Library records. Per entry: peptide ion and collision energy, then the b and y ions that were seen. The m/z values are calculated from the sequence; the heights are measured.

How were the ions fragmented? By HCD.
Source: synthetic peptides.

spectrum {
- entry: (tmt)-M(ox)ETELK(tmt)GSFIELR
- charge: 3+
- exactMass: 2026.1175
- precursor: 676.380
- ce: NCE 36
ProductMz,RelativeIntensity,label
175.119,420,y1
288.203,999,y2
377.206,30,b1
417.246,30,y3
506.248,30,b2
530.330,20,y4
589.858,60,y8++
603.844,40,b6++
632.355,30,b7++
646.400,190,y9++
677.398,30,y5
710.922,250,y10++
736.339,40,b4
749.405,130,b9++
761.446,160,y11++
764.430,30,y6
805.947,80,b10++
821.452,120,y7
825.967,230,y12++
870.468,260,b11++
927.010,40,b12++
1178.709,30,y8
}

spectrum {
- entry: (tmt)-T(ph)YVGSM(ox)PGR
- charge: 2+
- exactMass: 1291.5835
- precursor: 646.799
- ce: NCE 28
ProductMz,RelativeIntensity,label
175.119,200,y1
329.193,440,y3
411.184,999,b1
563.261,70,y5
574.248,120,b2
620.282,480,y6
673.316,410,b3
719.350,200,y7
730.337,120,b4
817.369,40,b5
882.414,490,y8
964.405,130,b6
}

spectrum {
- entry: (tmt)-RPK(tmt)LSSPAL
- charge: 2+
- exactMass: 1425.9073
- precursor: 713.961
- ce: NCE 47
ProductMz,RelativeIntensity,label
132.102,50,y1
203.139,130,y2
300.192,250,y3
386.271,999,b1
387.224,20,y4
472.803,10,y7++
477.337,50,b4++
483.324,140,b2
520.853,120,b5++
564.369,140,b6++
587.340,20,y6
612.895,60,b7++
648.414,50,b8++
944.598,70,y7
1041.651,130,y8
1127.730,30,b6
1224.783,20,b7
}

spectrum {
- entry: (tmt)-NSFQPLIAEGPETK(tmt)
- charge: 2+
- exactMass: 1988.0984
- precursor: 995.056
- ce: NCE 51
ProductMz,RelativeIntensity,label
344.213,979,b1
376.276,200,y1
431.245,999,b2
477.323,150,y2
578.314,470,b3
606.366,20,y3
703.419,40,y4
706.372,400,b4
760.440,50,y5
803.425,30,b5
889.483,20,y6
916.509,20,b6
960.520,20,y7
}

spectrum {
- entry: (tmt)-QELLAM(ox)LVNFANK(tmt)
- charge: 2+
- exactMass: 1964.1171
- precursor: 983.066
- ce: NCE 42
ProductMz,RelativeIntensity,label
358.229,470,b1
376.276,370,y1
487.271,999,b2
490.319,280,y2
561.356,210,y3
600.355,709,b3
708.424,160,y4
713.440,519,b4
784.477,410,b5
804.455,40,y12++
822.467,160,y5
921.536,80,y6
931.512,60,b6
1034.620,50,y7
1044.596,20,b7
1143.665,10,b8
}

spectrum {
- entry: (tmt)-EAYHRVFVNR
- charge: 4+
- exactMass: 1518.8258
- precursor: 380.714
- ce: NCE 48
ProductMz,RelativeIntensity,label
175.119,330,y1
289.162,130,y2
359.213,999,b1
388.230,80,y3
395.738,10,y6++
430.250,390,b2
443.740,10,b5++
535.299,60,y4
593.313,150,b3
634.367,60,y5
}

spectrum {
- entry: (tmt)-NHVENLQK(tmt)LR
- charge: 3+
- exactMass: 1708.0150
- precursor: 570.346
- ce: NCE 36
ProductMz,RelativeIntensity,label
175.119,999,y1
241.140,160,b2++
288.203,130,y2
290.674,200,b3++
344.213,300,b1
355.195,280,b4++
387.263,100,y4++
412.217,450,b5++
443.805,90,y5++
468.759,210,b6++
481.272,639,b2
500.827,490,y6++
565.348,320,y7++
580.340,200,b3
614.882,290,y8++
683.412,529,y9++
709.383,260,b4
711.417,320,b8++
767.959,529,b9++
773.519,110,y4
823.426,200,b5
936.510,140,b6
1000.646,150,y6
1129.689,250,y7
1228.757,110,y8
}

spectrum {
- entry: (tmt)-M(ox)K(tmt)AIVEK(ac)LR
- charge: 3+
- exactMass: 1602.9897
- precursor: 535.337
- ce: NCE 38
ProductMz,RelativeIntensity,label
175.119,999,y1
288.203,60,y2
367.735,60,b2++
377.206,50,b1
403.254,160,b3++
458.309,380,y3
459.796,200,b4++
509.330,210,b5++
573.852,290,b6++
587.351,190,y4
614.403,819,y8++
658.904,210,b7++
686.420,360,y5
715.446,110,b8++
799.504,180,y6
870.541,250,y7
}

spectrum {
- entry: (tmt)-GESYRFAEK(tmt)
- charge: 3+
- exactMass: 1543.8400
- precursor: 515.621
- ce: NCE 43
ProductMz,RelativeIntensity,label
287.192,210,b1
376.276,999,y1
411.719,390,b5++
416.234,579,b2
440.266,50,y5++
485.253,190,b6++
503.266,839,b3
505.318,579,y2
520.772,60,b7++
521.798,60,y6++
565.314,230,y7++
576.355,669,y3
585.293,150,b8++
629.835,30,y8++
666.330,280,b4
723.424,460,y4
}

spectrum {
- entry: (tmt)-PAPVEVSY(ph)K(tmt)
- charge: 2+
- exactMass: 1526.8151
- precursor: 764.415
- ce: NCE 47
ProductMz,RelativeIntensity,label
327.223,140,b1
376.276,360,y1
398.260,999,b2
495.313,60,b3
594.381,160,b4
619.305,120,y2
706.337,250,y3
723.424,320,b5
805.406,100,y4
822.492,70,b6
909.524,40,b7
934.448,20,y5
1033.517,10,y6
1130.570,60,y7
}